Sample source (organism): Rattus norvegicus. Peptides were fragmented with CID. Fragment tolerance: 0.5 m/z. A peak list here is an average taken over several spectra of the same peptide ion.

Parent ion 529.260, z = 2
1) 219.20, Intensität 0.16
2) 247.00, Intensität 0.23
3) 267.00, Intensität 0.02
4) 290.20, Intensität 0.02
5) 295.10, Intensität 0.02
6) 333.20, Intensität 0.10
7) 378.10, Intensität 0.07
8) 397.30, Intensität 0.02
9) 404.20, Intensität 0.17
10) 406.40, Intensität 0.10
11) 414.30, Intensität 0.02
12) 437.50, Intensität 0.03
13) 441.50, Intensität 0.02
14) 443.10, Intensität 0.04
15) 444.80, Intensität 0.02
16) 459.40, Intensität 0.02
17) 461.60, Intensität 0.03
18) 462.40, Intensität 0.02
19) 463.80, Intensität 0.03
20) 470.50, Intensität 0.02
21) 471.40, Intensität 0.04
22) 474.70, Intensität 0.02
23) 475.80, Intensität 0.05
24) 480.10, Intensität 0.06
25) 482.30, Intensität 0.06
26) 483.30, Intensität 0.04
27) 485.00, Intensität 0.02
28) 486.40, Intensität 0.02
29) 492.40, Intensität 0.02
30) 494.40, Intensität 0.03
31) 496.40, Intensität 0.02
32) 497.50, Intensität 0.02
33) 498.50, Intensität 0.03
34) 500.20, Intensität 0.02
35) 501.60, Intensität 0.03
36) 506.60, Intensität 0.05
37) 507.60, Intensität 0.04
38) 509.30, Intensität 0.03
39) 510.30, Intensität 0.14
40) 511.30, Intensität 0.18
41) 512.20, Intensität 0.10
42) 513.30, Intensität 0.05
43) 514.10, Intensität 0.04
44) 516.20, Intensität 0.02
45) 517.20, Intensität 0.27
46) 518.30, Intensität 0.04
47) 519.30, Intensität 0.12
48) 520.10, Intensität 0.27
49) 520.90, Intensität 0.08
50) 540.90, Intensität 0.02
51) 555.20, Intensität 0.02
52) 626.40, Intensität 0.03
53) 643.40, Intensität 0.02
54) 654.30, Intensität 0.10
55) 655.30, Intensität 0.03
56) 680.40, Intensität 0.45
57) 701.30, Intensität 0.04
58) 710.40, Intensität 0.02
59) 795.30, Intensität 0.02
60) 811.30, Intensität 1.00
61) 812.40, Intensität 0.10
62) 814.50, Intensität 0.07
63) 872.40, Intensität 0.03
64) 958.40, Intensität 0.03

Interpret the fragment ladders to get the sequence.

From precursor m/z 529.260 and charge 2+, the neutral mass comes to 1056.505 Da.

y ladder, starting at 19.018 for water plus a proton, read from the C-terminus:
y2 290.20: +271.18 = maybe D + R; order not shown
y3 404.20: +114.00 = N
y4 517.20: +113.00 = L/I
y5 680.40: +163.20 = Y
y6 811.30: +130.90 = M
y7 958.40: +147.10 = F
Step from the final y ion to the whole peptide (MH+): 99.11 = V

b ions: N-terminus first, starting mass one proton (1.007):
b2 247.00: +245.99 = maybe D + M, or F + V, or M(+15.99) + V; order not shown
b3 378.10: +131.10 = M
b5 654.30: +276.20 = maybe E + F, or E + M(+15.99), or L/I + Y; order not shown
From: last b ion; to: whole peptide (MH+ - H2O); difference: 385.20 = an open gap

The steps fix VFMYLN(271.18 Da), where a mass stands for residues that they leave open. L is written for L/I.

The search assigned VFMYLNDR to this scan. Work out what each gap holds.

The gap of 271.18 is DR, calculated 271.128.
Peptide mass: 1056.506 Da (calculated).

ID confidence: 99%
Ion assignments:
  290.20 y2
  404.20 y3
  517.20 y4
  680.40 y5
  811.30 y6
  406.40 y6(2+)
  958.40 y7
  247.00 b2
  378.10 b3
  654.30 b5
  500.20 y4-NH3
  219.20 a2
  520.10 prec-H2O(2+)
  518.30 y4 M+1
  655.30 b5 M+1
  812.40 y6 M+1